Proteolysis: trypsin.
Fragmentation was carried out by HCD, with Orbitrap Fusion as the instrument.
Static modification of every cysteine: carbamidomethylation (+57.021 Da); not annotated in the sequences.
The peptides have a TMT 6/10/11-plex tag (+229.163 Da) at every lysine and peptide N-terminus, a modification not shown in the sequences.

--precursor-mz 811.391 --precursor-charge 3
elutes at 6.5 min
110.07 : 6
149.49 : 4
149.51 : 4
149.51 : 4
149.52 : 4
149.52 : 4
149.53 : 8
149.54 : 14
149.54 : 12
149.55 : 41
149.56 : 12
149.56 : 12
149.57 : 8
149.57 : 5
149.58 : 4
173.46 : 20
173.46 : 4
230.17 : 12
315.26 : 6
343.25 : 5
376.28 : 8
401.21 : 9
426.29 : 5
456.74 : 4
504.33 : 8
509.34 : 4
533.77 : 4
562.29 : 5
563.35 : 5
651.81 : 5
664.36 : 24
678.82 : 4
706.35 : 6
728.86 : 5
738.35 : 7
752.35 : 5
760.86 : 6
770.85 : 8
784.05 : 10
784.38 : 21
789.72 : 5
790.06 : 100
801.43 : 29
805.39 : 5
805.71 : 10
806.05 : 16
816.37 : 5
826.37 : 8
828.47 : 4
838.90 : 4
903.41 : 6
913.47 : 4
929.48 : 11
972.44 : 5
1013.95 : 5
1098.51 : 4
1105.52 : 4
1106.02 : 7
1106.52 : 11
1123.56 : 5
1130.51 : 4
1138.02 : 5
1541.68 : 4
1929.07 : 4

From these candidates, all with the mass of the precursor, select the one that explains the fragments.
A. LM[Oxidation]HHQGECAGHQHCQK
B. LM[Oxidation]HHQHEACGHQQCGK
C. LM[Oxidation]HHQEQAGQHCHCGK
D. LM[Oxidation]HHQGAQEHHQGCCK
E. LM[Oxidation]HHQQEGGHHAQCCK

(A)
The matched b and y ions number 14 for A, 4 for B, 4 for C, 4 for D and 4 for E.

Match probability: 99%
Labelled peaks: 110.07 Imm-H, 230.17 whole tag, 315.26 a1+, 343.25 b1+, 376.28 y1+, 401.21 y4++, 426.29 b2-CH4SO+, 456.74 y5-NH3++, 504.33 y2+, 533.77 y6++, 562.29 y7++, 563.35 b3-CH4SO+, 664.36 y3+, 752.35 b11++, 770.85 y11++, 790.06 parent-CH4SO+++, 801.43 y4+, 805.39 parent-H2O+++, 805.71 parent-NH3+++, 806.05 parent-NH3+++ iso1, 816.37 b12++, 826.37 y12-NH3++, 828.47 b5-CH4SO+, 903.41 y13++, 929.48 y5+, 1123.56 y7+